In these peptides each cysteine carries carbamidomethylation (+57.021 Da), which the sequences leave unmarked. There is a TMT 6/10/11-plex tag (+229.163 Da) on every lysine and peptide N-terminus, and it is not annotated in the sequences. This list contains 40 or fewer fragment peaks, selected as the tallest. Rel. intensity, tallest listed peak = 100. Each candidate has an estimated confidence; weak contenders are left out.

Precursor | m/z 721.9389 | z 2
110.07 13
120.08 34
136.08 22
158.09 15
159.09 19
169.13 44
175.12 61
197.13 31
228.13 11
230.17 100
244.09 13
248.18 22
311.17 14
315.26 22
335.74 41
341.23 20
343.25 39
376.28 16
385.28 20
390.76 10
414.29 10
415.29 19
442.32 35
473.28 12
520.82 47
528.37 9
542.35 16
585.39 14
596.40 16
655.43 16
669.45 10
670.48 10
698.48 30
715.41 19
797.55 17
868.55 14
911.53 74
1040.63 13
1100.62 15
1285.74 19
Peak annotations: 175.12 (y1 +R), 1100.62 (y9), 343.25 (b1 +I), 414.29 (b2 +A), 542.35 (b3 +Q), 655.43 (b4 +I), 868.55 (b6 +VN), 158.09 (y1-17), 315.26 (a1), 159.09 (immonium W), 230.17 (intact tag)
Shortlist:
1. IAQIVNLWTR (99%)
PTMs: only the fixed ones
Monoisotopic mass: 1441.8608 Da
Intensity explained: 33%
Bonds covered: 6 of 9

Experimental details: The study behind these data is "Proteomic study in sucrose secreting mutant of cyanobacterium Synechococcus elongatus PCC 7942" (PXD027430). organism=Synechococcus elongatus PCC 7942 = FACHB-805. Conditions of this sample: strain: PCC 7942. The sample was digested using trypsin. Analysis was carried out on Q Exactive HF.